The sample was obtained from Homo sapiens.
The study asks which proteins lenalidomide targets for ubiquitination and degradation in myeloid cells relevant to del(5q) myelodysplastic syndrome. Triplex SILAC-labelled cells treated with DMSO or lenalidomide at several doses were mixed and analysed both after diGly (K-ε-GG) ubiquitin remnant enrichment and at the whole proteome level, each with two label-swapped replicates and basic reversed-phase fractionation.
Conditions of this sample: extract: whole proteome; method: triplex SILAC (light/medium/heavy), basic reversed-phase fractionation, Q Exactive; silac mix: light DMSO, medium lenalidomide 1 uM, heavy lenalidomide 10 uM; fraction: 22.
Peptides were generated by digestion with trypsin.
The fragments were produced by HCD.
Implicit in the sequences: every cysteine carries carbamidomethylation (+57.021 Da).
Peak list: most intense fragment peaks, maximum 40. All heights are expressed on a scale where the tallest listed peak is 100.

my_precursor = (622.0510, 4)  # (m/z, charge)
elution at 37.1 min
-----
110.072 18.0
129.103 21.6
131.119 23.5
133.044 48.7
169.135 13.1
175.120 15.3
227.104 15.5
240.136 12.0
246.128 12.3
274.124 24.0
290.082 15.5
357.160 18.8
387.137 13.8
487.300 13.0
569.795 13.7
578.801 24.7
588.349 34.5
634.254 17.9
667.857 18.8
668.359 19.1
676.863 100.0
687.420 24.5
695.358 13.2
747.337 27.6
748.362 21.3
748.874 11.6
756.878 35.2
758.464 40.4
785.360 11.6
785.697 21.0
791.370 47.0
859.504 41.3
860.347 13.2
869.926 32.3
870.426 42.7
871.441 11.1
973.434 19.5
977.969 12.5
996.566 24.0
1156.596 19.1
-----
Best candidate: ICEKSEPECPVCHTAVTQAIR
Confidence: 99%
PTMs: only the fixed ones | Elemental formula: C102H169N31O35S3 | Theoretical neutral mass: 2484.1560 Da | Mass error: +7.6 ppm | Cleavages seen: 14 of 20 | Source protein: RNA-binding protein MEX3B (MEX3B, Q6ZN04) | Location: 546-566 | Protein's organism: Homo sapiens | Order not shown by the fragments: E3-K4, S5-E6, P7-E8, P10-V11, Q18-I20
Fragment assignments:
* 110.072 = immonium H
* 133.044 = immonium C(cam)
* 175.120 = y(1)
* 227.104 = int EP
* 246.128 = a(2)
* 274.124 = b(2)
* 290.082 = int CE
* 357.160 = int CPV
* 387.137 = int PEC
* 487.300 = y(4)
* 569.795 = y(10)-H2O 2+
* 578.801 = y(10) 2+
* 588.349 = y(5)
* 667.857 = y(12)-H2O 2+
* 668.359 = y(12)-H2O 2+ iso1
* 676.863 = y(12) 2+
* 687.420 = y(6)
* 747.337 = b(6)
* 748.362 = y(13)-NH3 2+
* 756.878 = y(13) 2+
* 758.464 = y(7)
* 791.370 = y(20) 3+
* 859.504 = y(8)
* 869.926 = y(15) 2+
* 870.426 = y(15) 2+ iso1
* 973.434 = b(8)
* 977.969 = y(17) 2+
* 996.566 = y(9)
* 1156.596 = y(10)